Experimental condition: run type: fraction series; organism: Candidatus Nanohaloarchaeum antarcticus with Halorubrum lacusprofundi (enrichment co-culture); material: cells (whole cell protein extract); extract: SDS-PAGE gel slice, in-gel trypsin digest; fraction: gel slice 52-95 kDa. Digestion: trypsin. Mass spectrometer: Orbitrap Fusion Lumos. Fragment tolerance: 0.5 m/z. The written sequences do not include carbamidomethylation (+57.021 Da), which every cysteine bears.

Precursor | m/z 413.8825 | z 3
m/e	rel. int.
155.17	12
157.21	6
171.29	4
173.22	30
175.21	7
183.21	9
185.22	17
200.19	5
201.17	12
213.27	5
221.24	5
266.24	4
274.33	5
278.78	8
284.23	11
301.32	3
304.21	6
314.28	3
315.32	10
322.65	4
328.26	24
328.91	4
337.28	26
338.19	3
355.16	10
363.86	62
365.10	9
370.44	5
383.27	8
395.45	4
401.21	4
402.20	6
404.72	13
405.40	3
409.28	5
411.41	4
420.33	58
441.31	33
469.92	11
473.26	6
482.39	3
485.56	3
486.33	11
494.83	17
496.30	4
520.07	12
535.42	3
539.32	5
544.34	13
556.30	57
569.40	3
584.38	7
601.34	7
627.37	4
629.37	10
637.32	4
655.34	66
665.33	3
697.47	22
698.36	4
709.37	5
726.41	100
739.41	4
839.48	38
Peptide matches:
1. EATVIAVDHER	99%
Mods: none
Monoisotopic mass: 1238.6255 Da
Precursor mass error: +0.1 ppm
Share of listed intensity explained: 64%
Bond coverage: 9 of 10
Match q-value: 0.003
Peak assignments: a2 = 173.22; y1 = 175.21; b2-H2O = 183.21; b2 = 201.17; y4²⁺ = 278.78; b6-H2O²⁺ or b3-H2O = 284.23; y2 = 304.21; y5²⁺ = 328.26; y6²⁺ = 363.86; b4-H2O = 383.27; b4 = 401.21; y7²⁺ = 420.33; y3 = 441.31; y8²⁺ = 469.92; b5-H2O = 496.30; y4-NH3 = 539.32; y4 = 556.30; y5-H2O = 637.32; y5 = 655.34; y6 = 726.41; y7 = 839.48